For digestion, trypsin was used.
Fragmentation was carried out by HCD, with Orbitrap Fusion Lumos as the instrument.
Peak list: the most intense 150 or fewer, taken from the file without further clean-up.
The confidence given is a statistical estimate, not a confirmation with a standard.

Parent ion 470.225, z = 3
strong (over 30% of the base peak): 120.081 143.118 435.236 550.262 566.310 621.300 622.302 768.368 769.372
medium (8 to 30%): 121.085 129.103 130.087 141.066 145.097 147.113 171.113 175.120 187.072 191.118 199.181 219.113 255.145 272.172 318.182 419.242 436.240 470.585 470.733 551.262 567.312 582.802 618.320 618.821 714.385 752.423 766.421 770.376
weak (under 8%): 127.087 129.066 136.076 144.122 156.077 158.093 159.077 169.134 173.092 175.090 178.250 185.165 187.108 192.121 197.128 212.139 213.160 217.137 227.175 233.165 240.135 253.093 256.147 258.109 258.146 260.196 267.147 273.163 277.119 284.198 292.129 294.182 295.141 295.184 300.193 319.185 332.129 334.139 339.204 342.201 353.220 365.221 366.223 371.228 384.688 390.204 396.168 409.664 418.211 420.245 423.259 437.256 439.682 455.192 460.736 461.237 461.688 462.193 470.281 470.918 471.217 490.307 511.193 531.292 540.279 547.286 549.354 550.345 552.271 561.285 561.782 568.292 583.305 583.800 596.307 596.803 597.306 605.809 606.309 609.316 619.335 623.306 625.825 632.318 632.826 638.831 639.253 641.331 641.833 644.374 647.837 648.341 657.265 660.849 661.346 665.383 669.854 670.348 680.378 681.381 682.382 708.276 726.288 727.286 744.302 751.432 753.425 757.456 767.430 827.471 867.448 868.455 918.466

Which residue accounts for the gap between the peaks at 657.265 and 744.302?
For a gap of 87.037, the match is serine (S), with residue mass 87.032.

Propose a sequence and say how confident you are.
EFHDQSVFFPR
ID confidence: confident, 99%
Other candidates: none found

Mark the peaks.
y1 175.120 | y2 272.172 | y3 419.242 | y4 566.310 | y5 665.383 | b2 277.119 | b5 657.265 | b6 744.302 | y1-NH3 158.093 | y2-NH3 255.145 | b3-H2O 396.168 | b4-H2O 511.193 | b5-H2O 639.253 | b6-H2O 726.288 | F immonium 120.081 | F immonium+i 121.085 | y2-NH3+i 256.147 | y3+i 420.245 | y4+i 567.312 | b6-H2O+i 727.286

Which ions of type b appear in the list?
b2, b5 and b6.

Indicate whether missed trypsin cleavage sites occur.
Count: 0.

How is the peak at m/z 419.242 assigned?
Ion: y3. m/z: 419.242. Corresponds to the last 3 residues (FPR), charge 1+.